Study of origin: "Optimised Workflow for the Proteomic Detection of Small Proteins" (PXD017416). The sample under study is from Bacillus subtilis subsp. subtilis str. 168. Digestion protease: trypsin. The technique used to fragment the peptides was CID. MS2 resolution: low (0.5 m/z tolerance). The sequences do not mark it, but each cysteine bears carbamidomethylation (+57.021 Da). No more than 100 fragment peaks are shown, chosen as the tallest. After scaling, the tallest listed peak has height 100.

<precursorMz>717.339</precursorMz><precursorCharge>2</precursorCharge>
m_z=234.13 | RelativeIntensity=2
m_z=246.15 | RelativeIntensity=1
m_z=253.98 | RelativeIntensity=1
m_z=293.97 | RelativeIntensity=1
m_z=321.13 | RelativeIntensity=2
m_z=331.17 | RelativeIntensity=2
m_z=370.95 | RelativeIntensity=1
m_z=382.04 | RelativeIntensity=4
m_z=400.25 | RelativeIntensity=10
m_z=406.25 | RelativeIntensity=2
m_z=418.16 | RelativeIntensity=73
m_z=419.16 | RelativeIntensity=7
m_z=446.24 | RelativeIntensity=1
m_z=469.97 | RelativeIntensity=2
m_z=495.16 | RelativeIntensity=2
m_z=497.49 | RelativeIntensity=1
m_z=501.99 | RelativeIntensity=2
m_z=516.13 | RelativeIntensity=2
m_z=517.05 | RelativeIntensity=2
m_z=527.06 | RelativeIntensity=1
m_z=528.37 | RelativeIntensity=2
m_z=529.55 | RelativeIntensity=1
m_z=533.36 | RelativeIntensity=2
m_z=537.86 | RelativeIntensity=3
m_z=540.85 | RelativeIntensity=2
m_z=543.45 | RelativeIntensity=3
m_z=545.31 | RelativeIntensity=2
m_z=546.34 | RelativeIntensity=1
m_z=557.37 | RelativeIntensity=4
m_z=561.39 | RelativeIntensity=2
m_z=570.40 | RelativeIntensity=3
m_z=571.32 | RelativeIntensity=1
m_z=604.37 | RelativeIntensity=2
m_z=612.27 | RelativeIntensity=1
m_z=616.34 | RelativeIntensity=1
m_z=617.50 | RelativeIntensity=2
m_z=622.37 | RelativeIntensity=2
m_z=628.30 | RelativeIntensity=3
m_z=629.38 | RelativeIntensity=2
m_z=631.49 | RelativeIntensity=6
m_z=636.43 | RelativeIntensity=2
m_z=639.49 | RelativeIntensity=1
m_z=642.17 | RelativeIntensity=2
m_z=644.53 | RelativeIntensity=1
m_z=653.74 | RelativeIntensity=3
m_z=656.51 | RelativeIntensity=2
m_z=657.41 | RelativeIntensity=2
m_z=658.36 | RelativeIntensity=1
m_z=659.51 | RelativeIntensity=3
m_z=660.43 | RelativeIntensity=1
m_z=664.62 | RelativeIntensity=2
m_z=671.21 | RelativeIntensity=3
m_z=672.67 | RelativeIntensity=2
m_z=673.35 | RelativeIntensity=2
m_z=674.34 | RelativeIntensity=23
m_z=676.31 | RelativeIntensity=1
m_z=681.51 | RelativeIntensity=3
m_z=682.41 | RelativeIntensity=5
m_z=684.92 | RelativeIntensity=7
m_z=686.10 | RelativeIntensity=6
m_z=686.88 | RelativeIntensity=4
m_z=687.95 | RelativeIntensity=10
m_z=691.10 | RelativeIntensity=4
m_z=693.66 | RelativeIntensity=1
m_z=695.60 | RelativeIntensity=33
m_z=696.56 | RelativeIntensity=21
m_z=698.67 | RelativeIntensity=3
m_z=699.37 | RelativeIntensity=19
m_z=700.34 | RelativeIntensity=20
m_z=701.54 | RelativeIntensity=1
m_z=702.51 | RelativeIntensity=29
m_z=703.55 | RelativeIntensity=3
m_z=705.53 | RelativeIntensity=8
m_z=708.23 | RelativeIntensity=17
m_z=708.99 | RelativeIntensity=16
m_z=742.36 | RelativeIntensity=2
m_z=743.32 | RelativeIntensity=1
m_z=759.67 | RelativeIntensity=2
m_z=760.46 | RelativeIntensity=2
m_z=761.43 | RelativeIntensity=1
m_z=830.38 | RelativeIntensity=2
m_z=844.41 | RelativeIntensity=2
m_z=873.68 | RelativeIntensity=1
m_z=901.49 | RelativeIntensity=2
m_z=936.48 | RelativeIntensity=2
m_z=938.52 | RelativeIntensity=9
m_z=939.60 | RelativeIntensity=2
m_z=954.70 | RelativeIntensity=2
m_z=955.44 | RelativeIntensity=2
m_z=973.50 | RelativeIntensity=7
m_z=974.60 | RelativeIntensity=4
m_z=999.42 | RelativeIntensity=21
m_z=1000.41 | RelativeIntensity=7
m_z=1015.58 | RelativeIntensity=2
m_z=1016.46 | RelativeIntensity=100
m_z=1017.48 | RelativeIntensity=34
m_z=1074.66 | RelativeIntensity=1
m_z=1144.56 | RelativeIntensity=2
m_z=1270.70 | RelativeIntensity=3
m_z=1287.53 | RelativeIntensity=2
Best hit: (+43.01)-EVAERMAADPSSK
ID confidence: very likely
Mods: carbamylation on the N-terminus
Backbone bonds with an ion: 6 of 12
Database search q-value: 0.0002
From protein: Ribosomal RNA small subunit methyltransferase A (rsmA, P37468)
Residues the ladder does not order: V2-R5, M6-A7, P10-S11, S12-K13
Fragment annotation: y2 (234.13) | y4 (418.16) | y12²⁺ (631.49) | b5 (628.30) | b7 (830.38) | b8 (901.49) | b9 (1016.46) | y4-H2O (400.25) | b9-NH3 (999.42) | parent-H2O²⁺ (708.23) | y4 iso1 (419.16) | b9-NH3 iso1 (1000.41) | b9 iso1 (1017.48)